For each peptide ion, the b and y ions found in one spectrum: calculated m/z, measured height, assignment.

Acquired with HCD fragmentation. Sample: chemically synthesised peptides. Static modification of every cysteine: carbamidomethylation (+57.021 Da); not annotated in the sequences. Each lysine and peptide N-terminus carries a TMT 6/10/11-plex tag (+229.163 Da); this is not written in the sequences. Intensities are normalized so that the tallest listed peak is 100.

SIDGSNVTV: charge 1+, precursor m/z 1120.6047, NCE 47
317.202 100 b1
430.286 15 b2
545.313 58 b3
602.335 16 b4
689.367 10 b5
803.410 6 b6

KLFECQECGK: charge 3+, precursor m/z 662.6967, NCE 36
294.218 31 b1++
297.168 9 y3++
350.760 33 b2++
376.276 45 y1
424.294 38 b3++
433.297 81 y2
488.815 71 b4++
568.831 54 b5++
587.428 18 b1
593.328 100 y3
632.860 56 b6++
697.381 64 b7++
700.512 11 b2
722.370 65 y4
777.396 17 b8++
805.907 11 b9++
847.581 12 b3
850.429 25 y5
976.623 19 b4
1010.460 34 y6
1136.654 7 b5
1139.502 20 y7
1264.712 9 b6
1286.571 17 y8
1393.755 9 b7
1399.655 12 y9

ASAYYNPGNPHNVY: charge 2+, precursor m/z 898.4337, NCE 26
301.207 5 b1
388.239 3 b2
395.193 2 y3
459.276 6 b3
532.251 7 y4
622.340 10 b4
629.304 49 y5
701.341 37 b11++
743.347 2 y6
758.363 87 b12++
785.403 16 b5
800.369 2 y7
807.897 100 b13++
897.421 20 y8
899.446 48 b6
1011.464 3 y9
1053.520 5 b8
1167.563 40 b9

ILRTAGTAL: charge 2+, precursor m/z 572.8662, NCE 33
132.102 27 y1
203.139 47 y2
304.187 5 y3
343.254 44 b1
357.247 17 b4++
361.208 2 y4
392.766 10 b5++
421.276 8 b6++
456.338 10 b2
471.800 46 b7++
507.319 100 b8++
612.439 4 b3
689.394 8 y7
784.524 3 b5
802.478 22 y8
841.546 3 b6
942.593 7 b7
1013.630 4 b8

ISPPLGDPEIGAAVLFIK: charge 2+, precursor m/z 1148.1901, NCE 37
343.254 75 b1
376.276 68 y1
430.286 100 b2
489.360 36 y2
527.339 6 b3
624.392 1 b4
636.428 42 y3
693.932 1 y11++
737.476 14 b5
749.512 32 y4
751.445 7 y12++
794.497 8 b6
848.581 14 y5
885.024 3 y15++
909.524 82 b7
919.618 10 y6
933.551 28 y16++
1047.676 20 y8
1135.620 10 b9
1160.760 7 y9
1248.704 3 b10
1305.725 1 b11
1376.762 2 b12
1386.856 34 y11
1447.799 3 b13
1501.883 1 y12
1546.868 2 b14
1558.904 3 y13
1769.041 1 y15
1866.094 1 y16

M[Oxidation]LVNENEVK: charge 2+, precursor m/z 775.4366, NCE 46
376.276 100 y1
377.206 34 b1
475.344 50 y2
490.290 11 b2
589.358 3 b3
604.387 18 y3
703.401 2 b4
718.430 22 y4
847.472 9 y5
961.515 13 y6
1060.584 5 y7
1173.668 3 y8